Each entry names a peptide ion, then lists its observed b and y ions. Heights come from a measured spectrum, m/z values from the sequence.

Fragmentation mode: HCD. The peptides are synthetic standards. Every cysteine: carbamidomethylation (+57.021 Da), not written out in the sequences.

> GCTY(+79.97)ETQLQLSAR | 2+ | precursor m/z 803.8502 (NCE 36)
175.1190   56.0 y1
218.0594   30.0 b2
246.1561   16.0 y2
319.1071   7.0 b3
333.1881   70.0 y3
446.2722   66.0 y4
574.3307   74.0 y5
687.4148   81.0 y6
815.4734   62.0 y7
916.5211   100.0 y8
1045.5636   81.0 y9
1288.5933   38.0 y10
1389.6410   24.0 y11

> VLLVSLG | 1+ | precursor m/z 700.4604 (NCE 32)
189.1234   11.0 y2
213.1598   94.0 b2
276.1554   8.0 y3
326.2438   100.0 b3
375.2238   6.0 y4
425.3122   10.0 b4
488.3079   2.0 y5
512.3442   9.0 b5
625.4283   2.0 b6

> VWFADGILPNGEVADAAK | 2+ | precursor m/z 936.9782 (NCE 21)
286.1550   17.7 b2
433.2234   11.8 b3
504.2605   5.9 b4
619.2875   11.8 b5
676.3090   5.9 b6
789.3930   35.3 b7
794.4043   11.8 y16^2
902.4771   41.2 b8
971.4792   100.0 y10
1084.5634   58.8 y11
1254.6688   11.8 y13
1369.6958   11.8 y14

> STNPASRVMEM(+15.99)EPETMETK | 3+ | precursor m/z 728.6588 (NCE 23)
189.0870   10.7 b2
303.1299   7.1 b3
418.1969   7.1 y7^2
675.2949   14.3 b12^2
835.3866   17.9 y7
857.3782   7.1 y14^2
892.8968   3.6 y15^2
941.4232   100.0 y16^2
998.4446   28.6 y17^2

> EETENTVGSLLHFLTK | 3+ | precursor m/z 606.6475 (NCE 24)
147.1128   6.0 y1
259.0925   17.0 b2
360.1401   6.0 b3
479.7896   7.0 y8^2
508.3004   67.0 y9^2
557.8346   34.0 y10^2
608.3585   50.0 y11^2
645.3719   8.0 y5
665.3799   100.0 y12^2
729.9012   40.0 y13^2
780.4250   58.0 y14^2
1015.5935   25.0 y9

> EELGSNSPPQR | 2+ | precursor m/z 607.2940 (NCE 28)
175.1190   15.0 y1
259.0925   49.0 b2
303.1775   3.0 y2
372.1765   6.0 b3
393.1987   2.0 y7^2
400.2303   22.0 y3
421.7094   1.0 y8^2
429.1980   2.0 b4
478.2514   11.0 y9^2
497.2831   92.0 y4
516.2300   1.0 b5
584.3151   45.0 y5
698.3580   36.0 y6
717.3050   3.0 b7
785.3900   34.0 y7
842.4115   100.0 y8
955.4955   43.0 y9

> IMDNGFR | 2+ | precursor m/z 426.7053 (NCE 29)
175.1190   12.0 y1
245.1318   5.0 b2
360.1588   1.0 b3
370.1632   1.0 y6^2
379.2088   6.0 y3
493.2518   43.0 y4
608.2787   100.0 y5
739.3192   80.0 y6

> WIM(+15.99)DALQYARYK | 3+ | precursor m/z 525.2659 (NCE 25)
147.1128   3.8 y1
300.1707   11.3 b2
350.6925   5.7 y5^2
414.7218   5.7 y6^2
447.2061   1.9 b3
466.2773   1.9 y3
471.2638   3.8 y7^2
506.7823   7.6 y8^2
537.3143   9.4 y4
562.2330   3.8 b4
564.2958   13.2 y9^2
633.2701   9.4 b5
637.8135   100.0 y10^2
694.3556   49.0 y11^2
700.3777   18.9 y5
746.3542   3.8 b6
828.4363   7.6 y6

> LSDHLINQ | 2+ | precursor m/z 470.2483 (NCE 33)
147.0764   45.0 y1
201.1234   8.0 b2
261.1194   21.0 y2
283.6503   1.0 b5^2
340.1923   2.0 b6^2
397.2138   4.0 b7^2
453.2092   70.0 b4
566.2933   100.0 b5
679.3774   35.0 b6
793.4203   17.0 b7
826.4053   6.0 y7